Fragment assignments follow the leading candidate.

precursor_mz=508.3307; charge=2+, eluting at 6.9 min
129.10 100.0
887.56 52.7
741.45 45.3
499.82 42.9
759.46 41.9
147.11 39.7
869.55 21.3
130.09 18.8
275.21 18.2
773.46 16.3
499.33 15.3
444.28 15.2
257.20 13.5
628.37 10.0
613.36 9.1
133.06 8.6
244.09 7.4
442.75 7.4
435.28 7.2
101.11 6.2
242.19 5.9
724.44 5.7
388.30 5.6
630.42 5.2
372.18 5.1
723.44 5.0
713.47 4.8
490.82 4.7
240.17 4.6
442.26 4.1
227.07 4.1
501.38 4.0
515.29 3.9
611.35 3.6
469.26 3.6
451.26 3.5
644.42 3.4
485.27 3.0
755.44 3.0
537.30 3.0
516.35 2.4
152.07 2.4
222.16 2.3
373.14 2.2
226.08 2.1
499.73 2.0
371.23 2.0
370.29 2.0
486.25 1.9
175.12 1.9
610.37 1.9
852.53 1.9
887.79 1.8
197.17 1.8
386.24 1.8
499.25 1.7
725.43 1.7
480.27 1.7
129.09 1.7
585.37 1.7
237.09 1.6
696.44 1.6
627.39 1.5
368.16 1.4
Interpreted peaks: 101.11 -> a1, 129.10 -> y1-H2O, 130.09 -> y1-NH3, 147.11 -> y1, 240.17 -> b2-NH3, 242.19 -> internal LK, 257.20 -> b2, 275.21 -> y2, 370.29 -> y3-H2O, 371.23 -> b6^2+, 372.18 -> internal EEL, 386.24 -> b3, 388.30 -> y3, 435.28 -> b7^2+, 444.28 -> y7^2+, 485.27 -> internal EELL, 499.33 -> p-H2O^2+, 499.82 -> p-NH3^2+, 501.38 -> y4, 515.29 -> b4, 611.35 -> b5-NH3, 628.37 -> b5, 630.42 -> y5, 723.44 -> b6-H2O, 741.45 -> b6, 759.46 -> y6, 869.55 -> b7, 887.56 -> y7
Best match: KKEELLKK (confidence 99%)
Modified residues: none; Calculated monoisotopic mass: 1014.6437 Da; Precursor error: +3.1 ppm; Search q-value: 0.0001; Source protein: Pyruvate, phosphate dikinase (SAMN02745219_00017, A0A1M6A5N3); Residues the ladder does not order: none
Likely interfering peptide: DQEQQLKK [z=2] - 244.09 -> b2, 373.14 -> b3, 516.35 -> y4, 644.42 -> y5, 773.46 -> y6

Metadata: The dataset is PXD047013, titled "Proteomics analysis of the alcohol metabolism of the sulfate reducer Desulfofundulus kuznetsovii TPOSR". This one is from Desulfofundulus sp. TPOSR. The digesting enzyme was trypsin. Spectra were recorded on Orbitrap Exploris 480 using HCD fragmentation.